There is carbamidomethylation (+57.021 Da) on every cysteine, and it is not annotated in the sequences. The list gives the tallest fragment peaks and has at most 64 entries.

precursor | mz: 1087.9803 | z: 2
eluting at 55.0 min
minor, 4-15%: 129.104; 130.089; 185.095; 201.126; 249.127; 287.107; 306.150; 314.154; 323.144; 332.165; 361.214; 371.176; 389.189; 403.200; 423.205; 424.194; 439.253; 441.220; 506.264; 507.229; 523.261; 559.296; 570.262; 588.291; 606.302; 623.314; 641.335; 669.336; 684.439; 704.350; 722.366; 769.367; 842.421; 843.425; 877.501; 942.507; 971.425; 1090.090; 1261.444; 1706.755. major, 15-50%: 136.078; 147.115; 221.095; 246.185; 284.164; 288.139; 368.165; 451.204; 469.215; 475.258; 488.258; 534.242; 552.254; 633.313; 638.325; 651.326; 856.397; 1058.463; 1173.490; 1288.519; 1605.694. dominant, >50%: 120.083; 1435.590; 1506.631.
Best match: YGFTTVAFDDSDSMYNDVK
Conf.: high, 99%
Mods: none; Chemical formula: C96H135N21O35S; Calculated mass: 2173.9150 Da; Backbone bonds with an ion: 17 of 18; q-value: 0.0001; Source protein: Glutamine ABC transporter substrate-binding protein GlnH (BTBSAS_90038, A0A1D2L6T5); Residues: 397-415; Measured neutral mass: 2173.946 Da; Stretches of unproven order: Y1-G2
Interpreted peaks: 120.083 [imm. F]; 129.104 [y1-H2O]; 130.089 [y1-NH3]; 136.078 [imm. Y]; 147.115 [y1]; 201.126 [int(TV)]; 221.095 [b2]; 246.185 [y2]; 249.127 [int(FT)]; 288.139 [int(GFT-H2O)]; 306.150 [int(GFT)]; 361.214 [y3]; 368.165 [b3]; 441.220 [a4]; 451.204 [b4-H2O]; 469.215 [b4]; 475.258 [y4]; 552.254 [b5-H2O]; 570.262 [b5]; 638.325 [y5]; 641.335 [a6]; 651.326 [b6-H2O]; 669.336 [b6]; 722.366 [b7-H2O]; 769.367 [y6]; 856.397 [y7]; 971.425 [y8]; 1058.463 [y9]; 1173.490 [y10]; 1288.519 [y11]; 1435.590 [y12]; 1506.631 [y13]; 1605.694 [y14]; 1706.755 [y15]

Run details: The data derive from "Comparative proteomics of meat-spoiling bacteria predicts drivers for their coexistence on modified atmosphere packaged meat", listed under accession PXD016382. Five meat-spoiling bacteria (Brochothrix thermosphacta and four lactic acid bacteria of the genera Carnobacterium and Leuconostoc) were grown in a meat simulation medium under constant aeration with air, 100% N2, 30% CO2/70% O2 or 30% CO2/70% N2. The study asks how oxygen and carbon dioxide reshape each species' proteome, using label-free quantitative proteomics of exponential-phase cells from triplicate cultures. Sample conditions: material: bacterial cells; medium: meat simulation medium; time: exponential growth phase. Enzyme used for proteolysis: trypsin. Instrument and fragmentation method: Q Exactive HF-X, HCD.